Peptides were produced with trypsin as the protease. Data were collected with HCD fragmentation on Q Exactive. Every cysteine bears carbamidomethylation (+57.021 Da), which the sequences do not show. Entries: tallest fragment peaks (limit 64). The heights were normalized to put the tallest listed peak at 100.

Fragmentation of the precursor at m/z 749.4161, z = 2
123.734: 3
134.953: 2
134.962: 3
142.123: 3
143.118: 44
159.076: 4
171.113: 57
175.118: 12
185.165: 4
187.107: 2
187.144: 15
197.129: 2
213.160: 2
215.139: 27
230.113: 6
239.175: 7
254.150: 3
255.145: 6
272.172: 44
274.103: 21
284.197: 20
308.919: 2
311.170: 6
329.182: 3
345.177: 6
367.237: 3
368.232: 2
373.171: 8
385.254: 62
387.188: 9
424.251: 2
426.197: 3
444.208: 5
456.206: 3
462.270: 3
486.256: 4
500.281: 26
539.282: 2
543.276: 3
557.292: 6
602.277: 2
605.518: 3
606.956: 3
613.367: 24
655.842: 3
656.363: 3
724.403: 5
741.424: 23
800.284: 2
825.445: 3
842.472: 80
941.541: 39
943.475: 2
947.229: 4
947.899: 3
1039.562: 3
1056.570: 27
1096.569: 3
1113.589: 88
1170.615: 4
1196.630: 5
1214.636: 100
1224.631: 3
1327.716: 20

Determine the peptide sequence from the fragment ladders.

The precursor m/z of 749.4161 at charge 2+ translates to a neutral mass of 1496.818 Da.

Start at 19.018 (water plus a proton) and follow the y series from the C-terminus:
y1 175.118: +156.100 = R
y2 272.172: +97.054 = P
y3 385.254: +113.082 = L/I
y4 500.281: +115.027 = D
y5 613.367: +113.086 = L/I
y6 741.424: +128.057 = Q
y7 842.472: +101.048 = T
y8 941.541: +99.069 = V
y9 1056.570: +115.029 = D
y11 1214.636: +158.066 = a mass that would fit A + S, or G + T
y12 1327.716: +113.080 = L/I
From the last y ion up to MH+: 170.11 = a mass that would fit A + V, or G + L/I

We read the b series from the N-terminus, starting from a proton (1.007):
b2 171.113: +170.106 = a mass that would fit A + V, or G + L/I
b3 284.197: +113.084 = L/I
b? 557.292: +273.095 = a mass that would fit C(+57.02) + L/I, or S + W
b? 656.363: +99.071 = V

That gives <170.106>L<158.066>DVTQLDLPR; these steps do not settle the rest. Mass does not tell L from I, so L stands for either.

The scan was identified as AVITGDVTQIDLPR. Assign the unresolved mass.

The gap of 170.106 is AV, calculated 170.106.
The gap of 158.066 is TG, calculated 158.069.
Its calculated mass is 1496.820 Da, and the precursor gives 1496.818.

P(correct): 0.99
Marked peaks:
y11: 1214.64
y7: 842.47
y3: 385.25
b2: 171.11
y2: 272.17
a2: 143.12
y8: 941.54
internal IT: 215.14
y9: 1056.57
y4: 500.28
y5: 613.37
y6: 741.42
internal TGD: 274.10
y12: 1327.72
b3: 284.20
internal IT-28: 187.14
y1: 175.12
internal ITGD: 387.19
internal TGDV: 373.17
internal VTQ-18: 311.17
internal TQ: 230.11
b6: 557.29
y2-17: 255.15
internal DVTQ: 444.21
y11-18: 1196.63
y6-17: 724.40
internal VI-28: 185.17
internal TG: 159.08
b4-18: 367.24
b7: 656.36
y7-17: 825.45
internal VTQ: 329.18
y8-18(2+): 462.27
y3-17: 368.23
b6-18: 539.28
internal VI: 213.16
b5-18: 424.25
internal IT-18: 197.13